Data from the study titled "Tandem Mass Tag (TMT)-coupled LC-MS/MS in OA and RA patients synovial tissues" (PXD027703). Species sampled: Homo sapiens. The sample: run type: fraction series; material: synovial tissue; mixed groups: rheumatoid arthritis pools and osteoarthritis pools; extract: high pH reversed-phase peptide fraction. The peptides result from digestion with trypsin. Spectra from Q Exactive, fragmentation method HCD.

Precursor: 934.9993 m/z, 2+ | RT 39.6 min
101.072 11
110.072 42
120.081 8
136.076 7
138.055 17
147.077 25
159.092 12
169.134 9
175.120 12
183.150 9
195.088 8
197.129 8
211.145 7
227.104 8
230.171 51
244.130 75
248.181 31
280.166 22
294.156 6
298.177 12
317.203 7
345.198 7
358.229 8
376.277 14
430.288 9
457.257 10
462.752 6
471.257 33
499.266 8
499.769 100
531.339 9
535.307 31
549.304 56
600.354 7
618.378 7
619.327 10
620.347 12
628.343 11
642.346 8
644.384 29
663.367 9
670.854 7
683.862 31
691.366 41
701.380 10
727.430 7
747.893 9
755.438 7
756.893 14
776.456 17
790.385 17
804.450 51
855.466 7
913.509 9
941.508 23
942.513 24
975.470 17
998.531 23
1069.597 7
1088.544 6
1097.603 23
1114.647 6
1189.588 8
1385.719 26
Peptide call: [+229.1629]-SITC[+57.0215]IHGVWTQLPQ, very strong
Modifications: a TMT 6/10/11-plex tag on the N-terminus and carbamidomethylation on C4 | Molecular formula: C81[13C]4H134N21[15N]O23S | Share of listed intensity explained: 62% | Backbone bonds with an ion: 12 of 13 | Cleavage: one end was not made by the enzyme
Marked peaks: b7++ = 499.77 | y2 = 244.13 | b8++ = 549.30 | b5 = 804.45 | cleaved tag = 230.17 | imm H = 110.07 | b4 = 691.37 | b10-H2O++ = 683.86 | y1 = 147.08 | b6 M+1 = 942.51 | b6 = 941.51 | b8 = 1097.60 | b7 = 998.53 | a5 = 776.46 | b11++ = 756.89 | imm W = 159.09 | imm Q = 101.07 | int. LP-CO = 183.15 | b2 = 430.29 | b11-H2O++ = 747.89 | a6 = 913.51 | b3 = 531.34 | a4 = 663.37 | b9++ = 642.35 | int. HG = 195.09 | y2-NH3 = 227.10 | b1 = 317.20 | int. LP = 211.15 | int. HGV = 294.16